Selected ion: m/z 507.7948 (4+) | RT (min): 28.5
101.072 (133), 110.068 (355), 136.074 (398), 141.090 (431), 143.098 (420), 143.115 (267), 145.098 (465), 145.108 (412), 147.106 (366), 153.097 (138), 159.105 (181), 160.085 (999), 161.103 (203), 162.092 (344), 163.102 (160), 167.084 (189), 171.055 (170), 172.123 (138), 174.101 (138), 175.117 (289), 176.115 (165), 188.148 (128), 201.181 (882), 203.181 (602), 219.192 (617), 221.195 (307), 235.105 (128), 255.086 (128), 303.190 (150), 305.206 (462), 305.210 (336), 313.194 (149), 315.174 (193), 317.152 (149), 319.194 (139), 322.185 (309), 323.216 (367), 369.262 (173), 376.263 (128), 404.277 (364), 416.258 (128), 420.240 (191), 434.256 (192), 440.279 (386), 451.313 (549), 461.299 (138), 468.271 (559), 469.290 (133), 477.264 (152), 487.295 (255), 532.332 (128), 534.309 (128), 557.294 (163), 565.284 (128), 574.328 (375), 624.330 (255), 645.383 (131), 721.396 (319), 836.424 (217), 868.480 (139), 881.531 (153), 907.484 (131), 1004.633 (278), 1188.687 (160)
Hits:
#1 (+304.21)-K(+304.21)SPTVADFSAQIR (confidence 90%)
Formula: C76[13C]14H150N24[15N]2O26
Organism: Mus musculus
Residues the ladder does not order: S2-P3, T4-A6, Q11-I12
Fragment matches:
m/z 574.328: y5
m/z 305.210: tag ion
m/z 721.396: y6
m/z 175.117: y1
m/z 1004.633: b4-H2O
m/z 487.295: y4
m/z 836.424: y7
m/z 369.262: b1++
m/z 557.294: y5-NH3
m/z 461.299: b3++
m/z 101.072: Q immonium
m/z 645.383: b7-H2O++
m/z 416.258: y3

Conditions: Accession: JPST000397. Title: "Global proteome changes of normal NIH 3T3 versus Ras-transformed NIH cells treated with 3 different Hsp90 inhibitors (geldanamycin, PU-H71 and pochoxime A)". Organism(s): Mus musculus. Experimental condition: material: cultured fibroblast cells; time: 24 h treatment; medium: DMEM with 10% fetal bovine serum; mixed in run: normal NIH-3T3 and Ras-transformed NIH-3T3 cells treated with vehicle (DMSO), geldanamycin, PU-H71 or pochoxime A. Protein digestion was performed with trypsin. The peptides were measured on TripleTOF 5600.